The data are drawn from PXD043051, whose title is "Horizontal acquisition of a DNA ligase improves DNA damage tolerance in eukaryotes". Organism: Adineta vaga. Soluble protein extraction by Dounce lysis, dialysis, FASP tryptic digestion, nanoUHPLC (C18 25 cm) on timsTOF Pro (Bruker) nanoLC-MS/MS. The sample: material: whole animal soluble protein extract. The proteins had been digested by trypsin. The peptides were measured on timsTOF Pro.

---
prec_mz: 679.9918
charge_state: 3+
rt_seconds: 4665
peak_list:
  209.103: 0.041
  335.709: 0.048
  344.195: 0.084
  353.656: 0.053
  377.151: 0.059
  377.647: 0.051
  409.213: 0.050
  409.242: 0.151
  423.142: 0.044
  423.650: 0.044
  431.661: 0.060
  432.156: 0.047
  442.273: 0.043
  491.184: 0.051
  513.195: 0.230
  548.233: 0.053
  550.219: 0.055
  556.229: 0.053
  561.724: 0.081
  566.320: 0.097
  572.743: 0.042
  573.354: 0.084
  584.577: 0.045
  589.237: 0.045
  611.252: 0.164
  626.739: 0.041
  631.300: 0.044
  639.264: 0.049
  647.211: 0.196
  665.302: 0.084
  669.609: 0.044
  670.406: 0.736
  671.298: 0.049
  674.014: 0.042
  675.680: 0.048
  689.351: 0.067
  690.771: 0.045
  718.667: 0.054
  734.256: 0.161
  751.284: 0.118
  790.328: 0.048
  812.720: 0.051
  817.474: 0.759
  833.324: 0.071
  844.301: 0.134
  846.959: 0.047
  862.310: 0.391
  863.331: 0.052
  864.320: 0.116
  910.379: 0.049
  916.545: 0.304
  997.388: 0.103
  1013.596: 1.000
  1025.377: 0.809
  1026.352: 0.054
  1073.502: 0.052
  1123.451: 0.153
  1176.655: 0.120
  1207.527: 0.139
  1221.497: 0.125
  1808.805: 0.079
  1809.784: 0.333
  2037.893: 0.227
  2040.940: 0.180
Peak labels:
- y4, 573.354
- y5, 670.406
- y5^2+, 335.709
- y6, 817.474
- y6^2+, 409.242
- y7, 916.545
- y8, 1013.596
- y9, 1176.655
- b5, 647.211
- b6, 734.256
- b7, 862.310
- b7^2+, 431.661
- b8, 1025.377
- b8^2+, 513.195
- b9^2+, 561.724
- b10, 1221.497
- b10^2+, 611.252
- b7-H2O, 844.301
- b7-NH3^2+, 423.142
- a8, 997.388
- internal PVF, 344.195
Best hit: SFHDC[Carbamidomethyl]SQYPVFPWVLR
Confidence in the match: 99%
Elemental formula: C96H132N24O24S
Calculated monoisotopic mass: 2036.9567 Da
Precursor mass error: -1.5 ppm
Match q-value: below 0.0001
Observed mass: 2036.954 Da